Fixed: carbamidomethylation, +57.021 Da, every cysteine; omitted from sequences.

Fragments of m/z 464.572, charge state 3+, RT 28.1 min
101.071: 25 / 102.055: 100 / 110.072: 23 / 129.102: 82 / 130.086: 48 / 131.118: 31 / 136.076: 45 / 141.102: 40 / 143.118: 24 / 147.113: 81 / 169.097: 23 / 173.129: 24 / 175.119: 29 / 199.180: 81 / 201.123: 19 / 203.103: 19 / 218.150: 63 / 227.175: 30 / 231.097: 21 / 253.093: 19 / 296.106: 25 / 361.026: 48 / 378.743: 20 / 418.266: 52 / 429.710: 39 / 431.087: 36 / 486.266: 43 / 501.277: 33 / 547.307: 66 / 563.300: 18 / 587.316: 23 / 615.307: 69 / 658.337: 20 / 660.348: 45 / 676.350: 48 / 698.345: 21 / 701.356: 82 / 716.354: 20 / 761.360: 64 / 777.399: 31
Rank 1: LRN[+0.9840]TETEESLAK [95%]
Modified residues: deamidation on N3 | Chemical formula: C57H98N16O24 | Calculated monoisotopic mass: 1390.6940 Da | Share of listed intensity explained: 48% | Bonds covered: 7 of 11 | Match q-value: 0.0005 | From protein: Guanylate kinase (Guk1, Q64520) | Protein positions: 136-147 | Protein's organism: Mus musculus
Fragment ions: {"imm(E)": 102.055, "y1-H2O": 129.102, "y1-NH3": 130.086, "y1": 147.113, "y2-NH3": 201.123, "y2": 218.150, "y4": 418.266, "b4": 486.266, "y5": 547.307, "a5": 587.316, "b5": 615.307, "y6-H2O": 658.337, "y6": 676.350, "b6-H2O": 698.345, "b6": 716.354, "y7": 777.399}

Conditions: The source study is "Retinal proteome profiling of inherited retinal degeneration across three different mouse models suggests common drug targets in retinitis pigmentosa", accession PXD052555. Source species: Mus musculus. Frozen retinas ground in liquid nitrogen, lysed in SDC buffer, reduced with TCEP, alkylated with chloroacetamide, digested with Lys-C and trypsin, desalted on C18; label-free DDA LC-MS/MS on Q Exactive, MaxQuant/MaxLFQ quantification. Recorded for this sample: material: retina; genotype: wild type; health: healthy; time: postnatal day 38; setting: dark rearing to postnatal day 28, then cyclic light rearing for 9 days; sex: female. Digestion was done with trypsin. Spectra from Q Exactive, fragmentation method HCD.